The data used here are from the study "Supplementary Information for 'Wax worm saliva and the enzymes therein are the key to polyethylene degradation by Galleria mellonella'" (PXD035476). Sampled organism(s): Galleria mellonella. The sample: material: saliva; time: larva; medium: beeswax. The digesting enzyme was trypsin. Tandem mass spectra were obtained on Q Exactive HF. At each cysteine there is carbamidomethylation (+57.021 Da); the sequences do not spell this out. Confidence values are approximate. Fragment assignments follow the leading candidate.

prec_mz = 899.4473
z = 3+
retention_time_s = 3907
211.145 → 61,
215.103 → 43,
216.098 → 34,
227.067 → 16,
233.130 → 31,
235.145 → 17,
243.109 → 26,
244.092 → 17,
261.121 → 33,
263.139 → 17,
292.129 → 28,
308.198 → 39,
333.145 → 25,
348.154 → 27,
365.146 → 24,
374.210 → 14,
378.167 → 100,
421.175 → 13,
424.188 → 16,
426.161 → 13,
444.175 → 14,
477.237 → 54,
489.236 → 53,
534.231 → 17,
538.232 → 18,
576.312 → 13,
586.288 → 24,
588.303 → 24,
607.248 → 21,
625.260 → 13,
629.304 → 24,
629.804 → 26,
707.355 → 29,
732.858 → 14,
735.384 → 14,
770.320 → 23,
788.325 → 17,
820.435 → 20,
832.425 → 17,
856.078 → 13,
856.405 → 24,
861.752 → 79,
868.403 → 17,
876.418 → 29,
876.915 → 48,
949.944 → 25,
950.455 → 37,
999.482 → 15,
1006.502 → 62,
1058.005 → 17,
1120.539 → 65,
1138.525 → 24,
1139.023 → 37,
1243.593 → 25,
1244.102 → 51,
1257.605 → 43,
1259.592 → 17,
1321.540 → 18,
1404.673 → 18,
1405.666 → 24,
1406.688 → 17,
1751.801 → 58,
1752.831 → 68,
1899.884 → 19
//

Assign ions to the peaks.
{"211.145": "b2+", "308.198": "b3+", "348.154": "int(PSY)", "374.210": "y3+", "378.167": "int(YDV)", "489.236": "int(PIYD)", "576.312": "y5+", "586.288": "int(PPIYD)", "588.303": "int(PIYDV)", "629.304": "y11++", "629.804": "y11++ 13C", "707.355": "y6+", "820.435": "y7+", "861.752": "y22+++", "876.418": "y15++", "876.915": "y15++ 13C", "949.944": "y16++", "999.482": "y17++", "1006.502": "y9+", "1120.539": "y10+", "1138.525": "y19++", "1139.023": "y19++ 13C", "1243.593": "y21++", "1244.102": "y21++ 13C", "1257.605": "y11+", "1404.673": "y12+", "1405.666": "y12+ 13C", "1751.801": "y15+"}

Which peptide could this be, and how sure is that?
IPPIYDVFPSYFHNGEIMTTAQR (0.99)